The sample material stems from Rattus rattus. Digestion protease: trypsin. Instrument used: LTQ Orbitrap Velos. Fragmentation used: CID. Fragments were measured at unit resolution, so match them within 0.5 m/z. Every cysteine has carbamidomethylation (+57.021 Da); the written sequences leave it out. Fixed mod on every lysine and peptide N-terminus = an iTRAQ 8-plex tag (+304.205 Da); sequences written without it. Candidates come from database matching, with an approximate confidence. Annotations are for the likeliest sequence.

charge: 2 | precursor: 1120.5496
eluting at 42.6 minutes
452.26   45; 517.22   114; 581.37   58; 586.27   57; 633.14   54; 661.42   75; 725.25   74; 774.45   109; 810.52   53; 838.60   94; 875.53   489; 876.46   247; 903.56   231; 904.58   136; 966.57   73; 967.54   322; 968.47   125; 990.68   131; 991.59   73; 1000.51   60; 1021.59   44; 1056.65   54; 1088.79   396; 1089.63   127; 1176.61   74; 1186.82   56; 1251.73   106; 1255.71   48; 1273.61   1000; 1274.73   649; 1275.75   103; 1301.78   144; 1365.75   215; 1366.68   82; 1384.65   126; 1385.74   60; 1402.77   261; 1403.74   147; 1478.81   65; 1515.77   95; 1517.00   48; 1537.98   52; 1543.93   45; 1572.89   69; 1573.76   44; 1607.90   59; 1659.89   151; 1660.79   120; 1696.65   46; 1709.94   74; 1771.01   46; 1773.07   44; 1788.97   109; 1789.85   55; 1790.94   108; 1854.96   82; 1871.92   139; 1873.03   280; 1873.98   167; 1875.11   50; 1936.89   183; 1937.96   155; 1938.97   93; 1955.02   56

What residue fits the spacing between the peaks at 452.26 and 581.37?
Here the gap is 129.11, a match for glutamate (E) with its residue mass of 129.04.

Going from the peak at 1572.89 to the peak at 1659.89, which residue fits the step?
The residue mass of serine (S) is 87.03, which matches the gap of 87.00.

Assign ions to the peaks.
  875.53 y7
  990.68 y8 +D
  1089.63 y9 +V
  1176.61 y10 +S
  1273.61 y11 +P
  1402.77 y12 +E
  1515.77 y13 +I
  1572.89 y14 +G
  1659.89 y15 +S
  1788.97 y16 +E
  452.26 b1 +M(+15.99)
  581.37 b2 +E
  838.60 b5 +SGI
  967.54 b6 +E
  1365.75 b10
  1478.81 b11 +L
  1607.90 b12 +E
  1936.89 b15 +TLD
  1255.71 y11-H2O
  1384.65 y12-H2O
  1771.01 y16-H2O
  810.52 a5
  876.46 y7 isotope
  968.47 b6 isotope
  991.59 y8 isotope
  1274.73 y11 isotope
  1366.68 b10 isotope
  1403.74 y12 isotope
  1573.76 y14 isotope
  1660.79 y15 isotope
  1789.85 y16 isotope
  1937.96 b15 isotope

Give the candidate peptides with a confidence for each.
- M(+15.99)ESGIEPSVDLETLDER (0.99)

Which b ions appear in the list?
b1, b2, b5, b6, b10, b11, b12 and b15.

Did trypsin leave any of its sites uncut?
It has none.

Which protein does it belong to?
BWK-1 (Gid8, A0A8I6AEK9, Rattus norvegicus), residues 51 to 67.

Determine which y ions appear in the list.
y7, y8, y9, y10, y11, y12, y13, y14, y15 and y16.